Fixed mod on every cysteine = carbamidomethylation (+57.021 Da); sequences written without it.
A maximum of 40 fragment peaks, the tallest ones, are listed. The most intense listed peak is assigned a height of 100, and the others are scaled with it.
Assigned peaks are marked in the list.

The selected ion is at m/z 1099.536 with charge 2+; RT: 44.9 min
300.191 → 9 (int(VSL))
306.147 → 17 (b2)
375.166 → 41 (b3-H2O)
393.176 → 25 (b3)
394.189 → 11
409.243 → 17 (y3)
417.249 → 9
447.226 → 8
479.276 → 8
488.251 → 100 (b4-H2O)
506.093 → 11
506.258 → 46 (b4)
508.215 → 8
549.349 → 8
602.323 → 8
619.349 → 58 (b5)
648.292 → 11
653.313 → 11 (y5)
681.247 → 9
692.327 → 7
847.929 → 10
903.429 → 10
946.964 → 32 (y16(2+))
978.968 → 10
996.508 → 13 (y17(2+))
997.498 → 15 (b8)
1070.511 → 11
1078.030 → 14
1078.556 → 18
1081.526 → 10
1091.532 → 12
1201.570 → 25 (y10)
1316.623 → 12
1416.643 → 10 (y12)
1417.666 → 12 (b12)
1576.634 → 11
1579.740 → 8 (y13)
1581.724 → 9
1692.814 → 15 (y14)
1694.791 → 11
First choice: (carb)-YVSLIYTNYEAGKEDYVK
Confidence: probable
PTMs: carbamylation on the N-terminus; Theoretical neutral mass: 2197.0579 Da; Share of listed intensity explained: 66%; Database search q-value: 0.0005; Measured neutral mass: 2197.057 Da; Order not fixed by the main ion series: T7-N8, Y9-G12, E14-D15, Y16-K18

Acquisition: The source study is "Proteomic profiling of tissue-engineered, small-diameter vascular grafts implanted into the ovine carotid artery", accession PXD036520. The sample material stems from Ovis aries. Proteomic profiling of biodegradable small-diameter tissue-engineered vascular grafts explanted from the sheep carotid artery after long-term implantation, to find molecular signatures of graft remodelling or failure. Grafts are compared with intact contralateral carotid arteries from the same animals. Proteolytic enzyme: trypsin. Note that the instrument was timsTOF Pro.